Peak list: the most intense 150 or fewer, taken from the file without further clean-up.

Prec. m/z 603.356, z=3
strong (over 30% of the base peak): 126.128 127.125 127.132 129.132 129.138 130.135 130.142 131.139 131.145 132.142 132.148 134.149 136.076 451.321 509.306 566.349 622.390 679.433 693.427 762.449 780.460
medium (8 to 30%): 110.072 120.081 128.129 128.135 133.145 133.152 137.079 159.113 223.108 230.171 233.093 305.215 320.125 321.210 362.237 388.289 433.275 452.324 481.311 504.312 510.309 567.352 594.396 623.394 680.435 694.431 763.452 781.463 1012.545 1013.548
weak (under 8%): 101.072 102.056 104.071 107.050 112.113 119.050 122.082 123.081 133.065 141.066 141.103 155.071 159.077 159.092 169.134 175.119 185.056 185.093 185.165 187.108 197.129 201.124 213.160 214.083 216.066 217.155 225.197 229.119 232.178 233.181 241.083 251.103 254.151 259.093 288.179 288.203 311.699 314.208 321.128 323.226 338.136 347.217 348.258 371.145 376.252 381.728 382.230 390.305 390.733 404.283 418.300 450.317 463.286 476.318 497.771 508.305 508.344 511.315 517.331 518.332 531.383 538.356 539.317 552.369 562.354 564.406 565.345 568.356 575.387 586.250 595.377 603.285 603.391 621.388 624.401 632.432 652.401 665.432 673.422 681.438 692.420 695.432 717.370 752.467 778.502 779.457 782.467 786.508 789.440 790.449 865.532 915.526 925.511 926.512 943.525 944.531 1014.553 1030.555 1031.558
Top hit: [+304.2071]-GFLASYSVIDK[+304.2071]
Confidence: near certain
Matched intensity: 83%; Bonds covered: 10 of 10; Organism: Homo sapiens; Observed mass: 1807.046 Da; Residues whose order the peaks leave open: none
Identified fragments: 120.081: imm. F, 126.128: reporter ion, 127.125: reporter ion, 127.132: reporter ion, 128.129: reporter ion, 128.135: reporter ion, 129.132: reporter ion, 129.138: reporter ion, 130.135: reporter ion, 130.142: reporter ion, 131.139: reporter ion, 131.145: reporter ion, 132.142: reporter ion, 132.148: reporter ion, 133.145: reporter ion, 133.152: reporter ion, 134.149: reporter ion, 136.076: imm. Y, 137.079: imm. Y M+1, 141.066: internal AS-H2O, 159.077: internal AS, 159.113: internal SV-CO, 185.165: internal VI-CO, 187.108: internal SV, 201.124: internal ID-CO, 213.160: internal VI, 223.108: internal SY-CO, 229.119: internal ID, 233.093: internal SY-H2O, 251.103: internal SY, 305.215: whole tag, 320.125: internal SYS-H2O, 321.128: internal SYS-H2O M+1, 338.136: internal SYS, 362.237: b1, 433.275: y5^2+, 451.321: y1, 452.324: y1 M+1, 481.311: a2, 509.306: b2, 510.309: b2 M+1, 511.315: b2 M+2, 566.349: y2, 567.352: y2 M+1, 568.356: y2 M+2, 594.396: a3, 622.390: b3, 623.394: b3 M+1, 624.401: b3 M+2, 665.432: a4, 679.433: y3, 680.435: y3 M+1, 681.438: y3 M+2, 693.427: b4, 694.431: b4 M+1, 695.432: b4 M+2, 752.467: a5, 762.449: b5-H2O, 763.452: b5-H2O M+1, 778.502: y4, 780.460: b5, 781.463: b5 M+1, 782.467: b5 M+2, 865.532: y5, 915.526: a6, 925.511: b6-H2O, 926.512: b6-H2O M+1, 943.525: b6, 944.531: b6 M+1, 1012.545: b7-H2O, 1013.548: b7-H2O M+1, 1014.553: b7-H2O M+2, 1030.555: b7, 1031.558: b7 M+1

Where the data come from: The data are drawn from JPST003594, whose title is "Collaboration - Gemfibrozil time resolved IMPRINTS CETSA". The sample originates from Homo sapiens. Conditions of this sample: strain: PC3; fraction: 18. Protein cleavage by trypsin. Fragmentation was carried out by HCD, with Q Exactive as the instrument.